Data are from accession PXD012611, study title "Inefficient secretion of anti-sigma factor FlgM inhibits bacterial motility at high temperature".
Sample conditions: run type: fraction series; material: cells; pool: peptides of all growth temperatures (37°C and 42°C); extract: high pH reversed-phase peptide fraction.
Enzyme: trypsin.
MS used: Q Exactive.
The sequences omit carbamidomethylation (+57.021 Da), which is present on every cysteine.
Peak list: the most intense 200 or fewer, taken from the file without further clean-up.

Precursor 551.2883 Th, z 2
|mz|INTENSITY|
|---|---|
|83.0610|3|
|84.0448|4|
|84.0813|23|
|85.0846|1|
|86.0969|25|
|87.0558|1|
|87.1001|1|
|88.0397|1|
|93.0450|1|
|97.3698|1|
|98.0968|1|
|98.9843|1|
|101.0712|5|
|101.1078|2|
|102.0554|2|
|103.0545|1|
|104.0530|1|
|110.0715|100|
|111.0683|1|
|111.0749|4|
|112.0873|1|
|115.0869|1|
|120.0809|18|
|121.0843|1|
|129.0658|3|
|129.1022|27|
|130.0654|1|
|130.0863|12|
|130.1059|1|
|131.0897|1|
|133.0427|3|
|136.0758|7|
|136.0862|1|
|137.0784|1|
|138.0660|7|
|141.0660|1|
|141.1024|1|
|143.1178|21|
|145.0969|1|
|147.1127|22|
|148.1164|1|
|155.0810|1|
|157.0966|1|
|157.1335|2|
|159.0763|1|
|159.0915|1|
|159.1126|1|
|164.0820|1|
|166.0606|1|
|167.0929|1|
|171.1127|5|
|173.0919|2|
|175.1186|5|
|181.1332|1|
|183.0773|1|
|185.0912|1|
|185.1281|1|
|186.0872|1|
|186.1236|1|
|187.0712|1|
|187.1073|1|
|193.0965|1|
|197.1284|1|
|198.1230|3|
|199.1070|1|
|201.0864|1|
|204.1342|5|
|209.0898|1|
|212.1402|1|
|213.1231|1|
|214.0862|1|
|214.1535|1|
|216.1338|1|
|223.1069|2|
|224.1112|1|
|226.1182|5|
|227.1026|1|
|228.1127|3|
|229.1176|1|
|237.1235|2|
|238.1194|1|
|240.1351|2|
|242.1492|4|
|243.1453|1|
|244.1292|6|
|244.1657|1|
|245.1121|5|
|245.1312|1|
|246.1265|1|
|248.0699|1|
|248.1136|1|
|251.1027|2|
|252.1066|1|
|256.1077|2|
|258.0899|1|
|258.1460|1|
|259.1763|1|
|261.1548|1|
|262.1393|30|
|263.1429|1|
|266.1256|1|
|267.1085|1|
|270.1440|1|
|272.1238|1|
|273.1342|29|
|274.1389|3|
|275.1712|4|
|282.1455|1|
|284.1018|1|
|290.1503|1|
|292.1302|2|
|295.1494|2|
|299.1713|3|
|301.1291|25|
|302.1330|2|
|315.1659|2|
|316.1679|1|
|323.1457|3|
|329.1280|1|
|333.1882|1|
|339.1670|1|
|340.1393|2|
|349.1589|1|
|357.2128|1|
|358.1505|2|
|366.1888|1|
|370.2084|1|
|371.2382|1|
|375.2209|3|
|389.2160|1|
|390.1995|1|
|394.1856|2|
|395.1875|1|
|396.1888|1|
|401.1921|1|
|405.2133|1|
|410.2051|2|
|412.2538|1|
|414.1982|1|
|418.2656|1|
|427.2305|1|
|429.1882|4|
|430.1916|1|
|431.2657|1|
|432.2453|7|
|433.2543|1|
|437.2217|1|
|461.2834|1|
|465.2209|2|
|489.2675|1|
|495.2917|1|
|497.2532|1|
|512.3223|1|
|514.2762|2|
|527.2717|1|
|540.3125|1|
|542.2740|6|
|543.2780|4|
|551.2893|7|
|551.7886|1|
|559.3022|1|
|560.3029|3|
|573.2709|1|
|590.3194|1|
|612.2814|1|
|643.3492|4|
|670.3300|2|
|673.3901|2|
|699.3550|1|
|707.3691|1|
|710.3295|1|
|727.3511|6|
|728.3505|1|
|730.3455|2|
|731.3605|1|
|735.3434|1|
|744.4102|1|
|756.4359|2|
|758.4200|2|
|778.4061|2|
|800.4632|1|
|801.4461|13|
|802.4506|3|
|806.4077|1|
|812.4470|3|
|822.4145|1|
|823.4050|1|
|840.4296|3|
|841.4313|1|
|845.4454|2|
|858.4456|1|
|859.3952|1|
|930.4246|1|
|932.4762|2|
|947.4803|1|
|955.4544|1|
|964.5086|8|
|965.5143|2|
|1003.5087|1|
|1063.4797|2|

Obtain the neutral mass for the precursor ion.
The neutral mass is 1100.562 Da, from (m/z − 1.00728) × 2.

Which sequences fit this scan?
HYGALQGLN[+0.9840]K
Posterior probability: 0.99
Lower-ranked matches: none found

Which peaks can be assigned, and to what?
147.1127 y1, 262.1393 y2, 375.2209 y3, 432.2453 y4, 560.3029 y5, 673.3901 y6, 801.4461 y8, 964.5086 y9, 301.1291 b2, 358.1505 b3, 429.1882 b4, 542.2740 b5, 670.3300 b6, 727.3511 b7, 840.4296 b8, 955.4544 b9, 129.1022 y1-H2O, 130.0863 y1-NH3, 244.1292 y2-H2O, 245.1121 y2-NH3, 357.2128 y3-H2O, 947.4803 y9-NH3, 340.1393 b3-H2O, 710.3295 b7-NH3, 823.4050 b8-NH3, 273.1342 a2, 401.1921 a4, 514.2762 a5, 699.3550 a7, 551.2893 parent 2+, 129.0658 int. GA, 143.1178 int. GL-CO, 157.1335 int. AL-CO, 171.1127 int. GL, 185.1281 int. AL, 186.0872 int. QG, 214.1535 int. LQ-CO, 229.1176 int. LN[+0.9840], 242.1492 int. LQ, 292.1302 int. YGA, 299.1713 int. LQG, 370.2084 int. GALQ, 405.2133 int. YGAL, 412.2538 int. LQGL, 414.1982 int. QGLN[+0.9840], 84.0448 Q-NH3 immonium, 84.0813 K-NH3 immonium, 86.0969 L/I immonium, 101.0712 Q immonium, 101.1078 K immonium, 110.0715 H immonium, 136.0758 Y immonium, 85.0846 K-NH3 immonium isotope, 87.1001 L/I immonium isotope, 111.0749 H immonium isotope, 130.1059 y1-H2O isotope, 131.0897 y1-NH3 isotope, 137.0784 Y immonium isotope, 148.1164 y1 isotope, 245.1312 y2-H2O isotope, 263.1429 y2 isotope, 274.1389 a2 isotope, 302.1330 b2 isotope, 430.1916 b4 isotope, 543.2780 b5 isotope, 551.7886 parent 2+ isotope, 728.3505 b7 isotope, 802.4506 y8 isotope, 841.4313 b8 isotope, 965.5143 y9 isotope

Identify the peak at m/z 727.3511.
m/z 727.3511 is identified as b7, representing the first 7 residues (HYGALQG), charge 1+.

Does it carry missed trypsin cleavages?
No site was missed.